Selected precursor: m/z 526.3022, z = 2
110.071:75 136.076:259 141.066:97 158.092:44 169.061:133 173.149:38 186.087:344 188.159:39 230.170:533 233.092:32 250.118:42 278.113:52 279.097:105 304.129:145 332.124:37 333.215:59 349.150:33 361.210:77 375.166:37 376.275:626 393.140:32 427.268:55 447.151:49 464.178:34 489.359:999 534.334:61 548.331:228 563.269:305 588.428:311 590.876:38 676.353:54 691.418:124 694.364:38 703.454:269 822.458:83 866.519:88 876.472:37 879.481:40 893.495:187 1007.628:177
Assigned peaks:
376.275 y(1)
489.359 y(2)
588.428 y(3)
703.454 y(4)
866.519 y(5)
186.087 b(2)
349.150 b(3)
464.178 b(4)
169.061 b(2)-17
332.124 b(3)-17
447.151 b(4)-17
158.092 a(2)
250.118 internal NY-28
278.113 internal NY
279.097 internal YD
393.140 internal NYD
136.076 imm. Y
230.170 whole tag
ID: ANYDVLK[+229.1629] (99%)
Modifications: a TMT 6/10/11-plex tag on K7
Calculated mass: 1050.5913 Da
Precursor mass error: -1.3 ppm
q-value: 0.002
Protein's organism: Staphylococcus aureus
Neutral mass: 1050.590 Da

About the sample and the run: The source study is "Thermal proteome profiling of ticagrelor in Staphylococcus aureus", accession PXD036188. The sample was taken from Staphylococcus aureus. Cells or lysate treated with ticagrelor doses, heated across a temperature range; soluble protein collected, processed by modified SP3, trypsin-digested, TMT-labelled, analysed by shotgun LC-MS/MS on a Q Exactive Orbitrap. Sample details: tmt mix: ticagrelor doses and temperatures (2D thermal proteome profiling). The proteins were cleaved with trypsin. The mass spectrometer was Q Exactive.